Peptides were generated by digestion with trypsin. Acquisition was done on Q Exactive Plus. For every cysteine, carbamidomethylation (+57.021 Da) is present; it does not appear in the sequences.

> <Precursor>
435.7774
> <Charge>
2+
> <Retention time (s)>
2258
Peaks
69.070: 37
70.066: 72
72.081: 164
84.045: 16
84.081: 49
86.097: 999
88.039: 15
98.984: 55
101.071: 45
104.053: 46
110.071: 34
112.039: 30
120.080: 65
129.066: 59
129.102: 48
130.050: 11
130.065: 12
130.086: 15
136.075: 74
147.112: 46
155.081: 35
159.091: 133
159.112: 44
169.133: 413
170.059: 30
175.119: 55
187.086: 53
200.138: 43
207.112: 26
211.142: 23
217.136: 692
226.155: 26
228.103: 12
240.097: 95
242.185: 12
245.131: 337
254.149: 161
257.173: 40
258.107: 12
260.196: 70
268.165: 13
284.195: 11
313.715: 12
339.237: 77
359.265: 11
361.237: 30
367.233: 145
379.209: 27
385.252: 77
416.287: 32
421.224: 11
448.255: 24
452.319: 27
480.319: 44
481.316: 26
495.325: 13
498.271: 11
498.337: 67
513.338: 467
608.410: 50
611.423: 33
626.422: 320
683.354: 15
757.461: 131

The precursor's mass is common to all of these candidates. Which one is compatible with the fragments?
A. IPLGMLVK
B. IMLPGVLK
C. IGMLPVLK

B

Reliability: 0.99
Interpreted peaks: y(1) +K at 147.112 | y(2) +L at 260.196 | y(3) +V at 359.265 | y(4) +G at 416.287 | y(5) +P at 513.338 | y(5)++ at 257.173 | y(6) +L at 626.422 | y(6)++ at 313.715 | y(7) +M at 757.461 | b(2) +IM at 245.131 | y(1)-H2O at 129.102 | y(1)-NH3 at 130.086 | y(2)-H2O at 242.185 | a(2) at 217.136 | int PG at 155.081 | int LP at 211.142 | int PGV at 254.149 | int LPG at 268.165 | int LPGV at 367.233 | imm(P) at 70.066 | imm(V) at 72.081 | imm(K-NH3) at 84.081 | imm(L/I) at 86.097 | imm(M) at 104.053